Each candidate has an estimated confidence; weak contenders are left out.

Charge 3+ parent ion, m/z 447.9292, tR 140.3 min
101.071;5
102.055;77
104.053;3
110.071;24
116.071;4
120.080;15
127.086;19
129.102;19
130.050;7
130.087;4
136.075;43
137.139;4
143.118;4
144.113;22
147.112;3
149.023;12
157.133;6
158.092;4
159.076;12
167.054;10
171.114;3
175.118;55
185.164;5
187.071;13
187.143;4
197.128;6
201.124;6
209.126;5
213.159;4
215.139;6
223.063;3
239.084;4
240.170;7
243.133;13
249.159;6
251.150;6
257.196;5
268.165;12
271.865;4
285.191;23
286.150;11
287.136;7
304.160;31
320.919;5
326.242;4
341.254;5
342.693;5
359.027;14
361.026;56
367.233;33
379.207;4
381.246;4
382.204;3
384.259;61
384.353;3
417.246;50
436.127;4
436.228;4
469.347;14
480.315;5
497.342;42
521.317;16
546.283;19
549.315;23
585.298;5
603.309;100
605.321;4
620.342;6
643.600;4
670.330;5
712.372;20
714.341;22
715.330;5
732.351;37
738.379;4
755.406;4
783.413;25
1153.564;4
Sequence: [+43.0058]-KLVILEGELER, probability 0.99
PTMs: carbamylation on the N-terminus
Elemental formula: C59H104N16O19
Precursor mass error: -0.4 ppm
Intensity explained: 61%
Bond coverage: 9 of 10
Measured neutral mass: 1340.766 Da
Stretches of unproven order: K1-L2
Peak identities:
102.055 → immonium E
144.113 → a1
158.092 → y1-NH3
159.076 → int. EG-CO
175.118 → y1
185.164 → int. LV-CO
187.071 → int. EG
209.126 → y3++
213.159 → int. LV
215.139 → int. LE-CO
240.170 → b4-H2O++
243.133 → int. LE
257.196 → a2
268.165 → b2-NH3
285.191 → b2
286.150 → y2-H2O
287.136 → y2-NH3
304.160 → y2
326.242 → int. LVI
367.233 → b3-NH3
384.259 → b3
417.246 → y3
469.347 → a4
480.315 → b4-NH3
497.342 → b4
546.283 → y4
585.298 → y5-H2O
603.309 → y5
714.341 → y6-H2O
715.330 → y6-NH3
732.351 → y6

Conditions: Sample species: Homo sapiens. Proteins were cut into peptides with trypsin. The spectra were recorded with HCD fragmentation.